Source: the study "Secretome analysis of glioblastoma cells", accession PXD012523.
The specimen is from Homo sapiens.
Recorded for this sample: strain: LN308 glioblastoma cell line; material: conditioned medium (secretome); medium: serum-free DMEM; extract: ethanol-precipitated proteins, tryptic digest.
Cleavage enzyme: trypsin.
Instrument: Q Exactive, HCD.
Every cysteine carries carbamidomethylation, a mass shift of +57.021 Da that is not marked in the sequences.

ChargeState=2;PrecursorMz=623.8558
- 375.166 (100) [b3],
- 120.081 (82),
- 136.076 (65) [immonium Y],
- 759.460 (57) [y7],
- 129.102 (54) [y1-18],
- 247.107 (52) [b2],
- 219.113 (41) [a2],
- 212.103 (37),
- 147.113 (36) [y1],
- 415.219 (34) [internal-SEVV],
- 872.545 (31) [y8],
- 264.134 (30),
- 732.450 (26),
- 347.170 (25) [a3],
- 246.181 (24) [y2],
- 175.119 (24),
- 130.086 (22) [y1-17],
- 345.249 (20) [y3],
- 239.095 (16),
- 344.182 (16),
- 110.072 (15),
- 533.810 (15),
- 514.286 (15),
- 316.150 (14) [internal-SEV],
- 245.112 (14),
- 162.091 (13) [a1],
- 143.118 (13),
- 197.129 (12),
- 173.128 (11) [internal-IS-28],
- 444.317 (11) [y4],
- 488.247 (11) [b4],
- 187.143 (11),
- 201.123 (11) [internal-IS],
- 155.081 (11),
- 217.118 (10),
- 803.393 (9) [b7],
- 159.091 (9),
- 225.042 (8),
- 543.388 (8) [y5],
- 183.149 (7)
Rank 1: (+26)-YGQISEVVVVK
Confidence in the match: 90%
PTMs: an acetaldehyde adduct on the N-terminus | Calculated mass: 1245.6969 Da | Cleavages seen: 8 of 10 | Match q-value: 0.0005 | From protein: Cold-inducible RNA-binding protein (CIRBP, Q14011) | Location: 29-39 | Taxon: Homo sapiens | Neutral mass: 1245.697 Da